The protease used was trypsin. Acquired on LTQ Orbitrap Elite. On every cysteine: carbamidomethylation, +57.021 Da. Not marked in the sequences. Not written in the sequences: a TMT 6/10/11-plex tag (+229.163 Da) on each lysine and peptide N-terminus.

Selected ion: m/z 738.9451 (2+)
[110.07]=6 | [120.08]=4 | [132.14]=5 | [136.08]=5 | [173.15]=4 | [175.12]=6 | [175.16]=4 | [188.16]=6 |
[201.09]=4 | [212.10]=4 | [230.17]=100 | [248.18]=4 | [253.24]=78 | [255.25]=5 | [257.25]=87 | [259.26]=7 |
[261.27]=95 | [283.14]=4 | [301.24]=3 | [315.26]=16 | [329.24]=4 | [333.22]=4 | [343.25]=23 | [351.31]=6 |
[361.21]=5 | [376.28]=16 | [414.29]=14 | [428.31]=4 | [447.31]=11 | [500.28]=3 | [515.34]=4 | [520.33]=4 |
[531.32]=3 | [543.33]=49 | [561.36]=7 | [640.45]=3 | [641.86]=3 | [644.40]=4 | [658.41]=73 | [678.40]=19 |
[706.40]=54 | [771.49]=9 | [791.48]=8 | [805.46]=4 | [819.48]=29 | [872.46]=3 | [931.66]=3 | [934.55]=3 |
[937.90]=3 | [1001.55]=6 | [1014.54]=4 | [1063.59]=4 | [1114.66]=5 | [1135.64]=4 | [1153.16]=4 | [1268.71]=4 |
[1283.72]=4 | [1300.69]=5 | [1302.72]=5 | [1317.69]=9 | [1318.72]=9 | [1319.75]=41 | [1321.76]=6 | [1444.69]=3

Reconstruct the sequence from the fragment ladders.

Precursor (2+) at m/z 738.9451: neutral mass 1475.876 Da.

y series, reading in from the C-terminus, initial value water plus a proton (19.018):
y1 376.28: +357.26 = K(+229.16)
y2 447.31: +71.03 = A
y3 561.36: +114.05 = N
y4 658.41: +97.05 = P
y5 771.49: +113.08 = L/I
y6 934.55: +163.06 = Y
y7 1063.59: +129.04 = E
Beyond the last y ion, up to the whole peptide (MH+): 413.29 = perhaps A + L/I, after taking off the terminal +229.16 (order unknown)

b series read N-terminus first; origin at a proton (1.007):
b1 343.25: +342.24 = L/I with the terminal +229.16
b2 414.29: +71.04 = A
b3 543.33: +129.04 = E
b4 706.40: +163.07 = Y
b5 819.48: +113.08 = L/I

Peptide match LAEYLPNAK; calc. mass 1475.875 Da. The steps do not tell L from I, so the letters chosen there are not shown by the ladders.

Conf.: almost certain
Assignments: 376.28 = y1+, 447.31 = y2+, 561.36 = y3+, 658.41 = y4+, 771.49 = y5+, 934.55 = y6+, 1063.59 = y7+, 343.25 = b1+, 414.29 = b2+, 543.33 = b3+, 706.40 = b4+, 819.48 = b5+, 315.26 = a1+, 515.34 = a3+, 678.40 = a4+, 791.48 = a5+, 283.14 = internal PNA, 136.08 = Imm-Y, 230.17 = cleaved tag